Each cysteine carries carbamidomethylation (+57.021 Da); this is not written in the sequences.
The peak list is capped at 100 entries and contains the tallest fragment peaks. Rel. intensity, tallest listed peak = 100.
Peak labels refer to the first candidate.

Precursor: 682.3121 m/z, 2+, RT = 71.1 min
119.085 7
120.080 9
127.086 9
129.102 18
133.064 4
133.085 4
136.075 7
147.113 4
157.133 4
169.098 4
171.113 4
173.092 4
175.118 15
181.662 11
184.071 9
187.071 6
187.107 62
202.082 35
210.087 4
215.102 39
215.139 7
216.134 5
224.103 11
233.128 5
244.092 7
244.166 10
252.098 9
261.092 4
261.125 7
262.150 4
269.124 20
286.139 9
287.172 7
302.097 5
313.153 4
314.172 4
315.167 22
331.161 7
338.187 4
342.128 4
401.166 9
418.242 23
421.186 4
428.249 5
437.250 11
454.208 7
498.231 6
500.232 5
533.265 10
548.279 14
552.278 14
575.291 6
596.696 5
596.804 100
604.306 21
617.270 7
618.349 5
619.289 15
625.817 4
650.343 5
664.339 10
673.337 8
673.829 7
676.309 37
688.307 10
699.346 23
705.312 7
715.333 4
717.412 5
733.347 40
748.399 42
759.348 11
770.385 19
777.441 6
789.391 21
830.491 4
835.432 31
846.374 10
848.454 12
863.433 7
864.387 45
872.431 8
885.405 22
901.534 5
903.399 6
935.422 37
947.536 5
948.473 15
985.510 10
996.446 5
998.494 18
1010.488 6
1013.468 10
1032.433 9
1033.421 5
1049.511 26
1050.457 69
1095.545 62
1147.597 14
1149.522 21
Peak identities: 175.12 y1, 187.11 a2, 215.10 b2, 286.14 int VDA, 314.17 b3, 418.24 y4, 500.23 b5, 533.27 y5, 604.31 y6, 715.33 y7-H2O, 733.35 y7, 846.37 y8-H2O, 864.39 y8, 935.42 y9, 1032.43 y10-H2O, 1033.42 b10, 1050.46 y10, 1149.52 y11
Candidate: DVVDAMEADSGVR
Confidence: 99%
Elemental formula: C54H90N16O23S
Precursor mass error: +0.8 ppm
Intensity explained: 31%
Backbone bonds with an ion: 10 of 12
From protein: Glycerol kinase (glpK, P9WPK1)
Location: 407-419
Measured neutral mass: 1362.610 Da
Probable co-eluting peptide: SGTAHYAASGEQDAFDYVR (3+), giving 437.25 y3, 454.21 b5, 552.28 y4, 617.27 b6, 688.31 b7, 699.35 y5, 770.39 y6, 885.41 y7, 903.40 b10, 1013.47 y8

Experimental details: Taxon: Mycobacterium tuberculosis H37Rv. For digestion, trypsin was used. Recorded on Orbitrap Eclipse.